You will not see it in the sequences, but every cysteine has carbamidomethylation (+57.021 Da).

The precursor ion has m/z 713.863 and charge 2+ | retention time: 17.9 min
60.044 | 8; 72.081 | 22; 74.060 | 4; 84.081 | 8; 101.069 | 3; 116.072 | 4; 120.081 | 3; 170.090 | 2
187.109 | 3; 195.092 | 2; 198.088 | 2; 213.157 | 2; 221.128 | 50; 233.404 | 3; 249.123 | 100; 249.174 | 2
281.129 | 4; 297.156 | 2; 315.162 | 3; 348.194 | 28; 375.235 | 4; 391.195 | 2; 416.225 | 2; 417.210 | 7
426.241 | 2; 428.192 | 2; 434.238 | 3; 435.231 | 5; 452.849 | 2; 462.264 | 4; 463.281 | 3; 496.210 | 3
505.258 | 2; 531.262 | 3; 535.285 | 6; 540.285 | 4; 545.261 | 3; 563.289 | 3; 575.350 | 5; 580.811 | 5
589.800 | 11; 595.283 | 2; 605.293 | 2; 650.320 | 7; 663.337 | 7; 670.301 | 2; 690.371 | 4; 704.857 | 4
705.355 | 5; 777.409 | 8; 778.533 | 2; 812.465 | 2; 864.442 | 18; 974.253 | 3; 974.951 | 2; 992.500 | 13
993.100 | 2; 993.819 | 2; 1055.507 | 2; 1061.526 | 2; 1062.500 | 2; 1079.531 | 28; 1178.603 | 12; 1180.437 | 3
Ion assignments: 249.123 = b2 | 221.128 = a2 | 1079.531 = y10 | 348.194 = b3 | 72.081 = immonium V | 864.442 = y8 | 992.500 = y9 | 1178.603 = y11 | 589.800 = y11^2 | 777.409 = y7 | 60.044 = immonium S | 650.320 = b6 | 663.337 = y12^2 | 417.210 = b4-H2O | 535.285 = a5 | 575.350 = y5 | 435.231 = b4 | 705.355 = precursor-NH3^2 | 704.857 = precursor-H2O^2 | 690.371 = y6 | 375.235 = y3 | 74.060 = a1 | 462.264 = y4 | 120.081 = immonium F | 531.262 = y10-H2O^2 | 563.289 = b5 | 187.109 = internal VS | 1061.526 = y10-H2O | 1062.500 = y10-NH3
Sequence: TFVSQSSDLSSLR
Estimated confidence: very high
Competing matches: none found
Elemental formula: C60H99N17O23 | Explained intensity: 80% | Bond coverage: 10 of 12 | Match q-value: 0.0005 | Protein match: Sperm acrosome associated 9 (SPACA9, F6V308) | Position in protein: 102-114 | Organism: Equus caballus | Precursor neutral mass: 1425.711 Da | Order not fixed by the main ion series: S11-R13

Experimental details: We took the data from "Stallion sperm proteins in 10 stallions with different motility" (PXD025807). The sample was prepared from Equus caballus. Sample details: material: spermatozoa; method: reversed-phase UHPLC, positive ESI, Q-TOF, auto MS/MS, label-free. Peptides were produced with trypsin as the protease. Precursors were fragmented using CID.